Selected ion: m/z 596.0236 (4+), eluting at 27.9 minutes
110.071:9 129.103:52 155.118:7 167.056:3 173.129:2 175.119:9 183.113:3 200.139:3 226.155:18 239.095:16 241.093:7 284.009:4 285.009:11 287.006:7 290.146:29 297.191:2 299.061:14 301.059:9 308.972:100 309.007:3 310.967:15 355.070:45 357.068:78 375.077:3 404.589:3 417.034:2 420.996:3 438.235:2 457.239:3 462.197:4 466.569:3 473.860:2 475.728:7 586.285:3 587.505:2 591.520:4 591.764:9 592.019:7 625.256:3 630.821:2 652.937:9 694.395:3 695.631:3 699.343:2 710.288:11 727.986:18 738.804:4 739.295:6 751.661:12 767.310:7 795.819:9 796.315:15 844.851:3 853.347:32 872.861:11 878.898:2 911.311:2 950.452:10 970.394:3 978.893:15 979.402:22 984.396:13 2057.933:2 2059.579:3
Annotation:
y1 +R	175.12
y2 +D	290.15
y4 +GD	462.20
y5 +Y	625.26
y6 +N	739.30
y7 +G	796.32
y8 +G	853.35
y9 +M	984.40
y14^2	710.29
y14^3	473.86
y15^2 +G	738.80
y16^2 +G	767.31
y17^2 +G	795.82
y19^2 +GP	872.86
y21^2 +PD	978.89
y21^3	652.94
y22^3 +K	695.63
y23^3 +P	727.99
y24^3 +A	751.66
b2 +KA	200.14
b3 +P	297.19
b7	694.40
b15^2	630.82
b16^2 +H	699.34
b16^3	466.57
b20^2	878.90
b20^3	586.29
y21-NH3^2	970.39
b2-NH3	183.11
precursor-H2O^4	591.52
precursor-NH3^4	591.76
internal-PKPD	438.24
imm. H	110.07
precursor-NH3^4 13C	592.02
y21^2 13C	979.40
ID: KAPKPDGPGGGPGGSHMGGNYGDDR
Chance of being right: 99%
Mods: none | Theoretical neutral mass: 2380.0615 Da | Error: +1.6 ppm | Matched intensity: 40% | Bonds covered: 19 of 24 | Source protein: RNA-binding protein FUS (FUS, P35637) | Organism: Homo sapiens | Order not shown by the fragments: P5-D6, P12-S15, G22-D23

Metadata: The material is from Homo sapiens. These are HCD spectra.